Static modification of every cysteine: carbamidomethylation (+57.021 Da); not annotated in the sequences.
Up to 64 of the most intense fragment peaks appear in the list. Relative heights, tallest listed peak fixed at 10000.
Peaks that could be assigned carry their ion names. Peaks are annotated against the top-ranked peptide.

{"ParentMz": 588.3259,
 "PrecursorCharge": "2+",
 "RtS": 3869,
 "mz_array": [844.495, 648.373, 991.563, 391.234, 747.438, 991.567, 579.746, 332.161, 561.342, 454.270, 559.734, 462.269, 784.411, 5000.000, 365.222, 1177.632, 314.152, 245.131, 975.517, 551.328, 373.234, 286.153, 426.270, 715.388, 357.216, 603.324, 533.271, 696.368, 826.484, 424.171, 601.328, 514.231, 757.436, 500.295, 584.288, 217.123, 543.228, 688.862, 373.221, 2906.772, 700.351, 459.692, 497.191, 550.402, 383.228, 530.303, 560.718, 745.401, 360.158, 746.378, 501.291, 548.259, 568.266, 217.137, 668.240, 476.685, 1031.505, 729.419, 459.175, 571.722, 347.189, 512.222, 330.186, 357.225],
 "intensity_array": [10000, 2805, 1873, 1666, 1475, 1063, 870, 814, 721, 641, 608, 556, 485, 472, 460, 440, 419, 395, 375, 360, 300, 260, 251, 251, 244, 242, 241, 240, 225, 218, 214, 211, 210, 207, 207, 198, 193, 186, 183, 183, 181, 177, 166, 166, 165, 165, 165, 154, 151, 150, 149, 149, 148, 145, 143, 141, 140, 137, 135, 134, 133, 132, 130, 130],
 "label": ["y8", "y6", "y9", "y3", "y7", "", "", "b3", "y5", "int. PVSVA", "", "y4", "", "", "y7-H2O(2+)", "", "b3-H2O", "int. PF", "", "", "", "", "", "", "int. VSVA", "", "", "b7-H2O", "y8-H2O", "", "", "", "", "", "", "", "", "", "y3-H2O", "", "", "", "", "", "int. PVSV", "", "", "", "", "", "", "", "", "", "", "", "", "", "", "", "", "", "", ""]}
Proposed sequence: SPFPVSVAPFK
Reliability: 99%
Mods: none | Theoretical neutral mass: 1174.6386 Da | Matched intensity: 66% | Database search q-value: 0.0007 | Observed mass: 1174.637 Da | Stretches of unproven order: S1-P2, P9-K11

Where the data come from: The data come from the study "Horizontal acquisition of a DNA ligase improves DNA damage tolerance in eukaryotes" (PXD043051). This one is from Adineta vaga. Recorded for this sample: material: whole animal soluble protein extract. The peptides result from digestion with trypsin. The measurements were made on timsTOF Pro.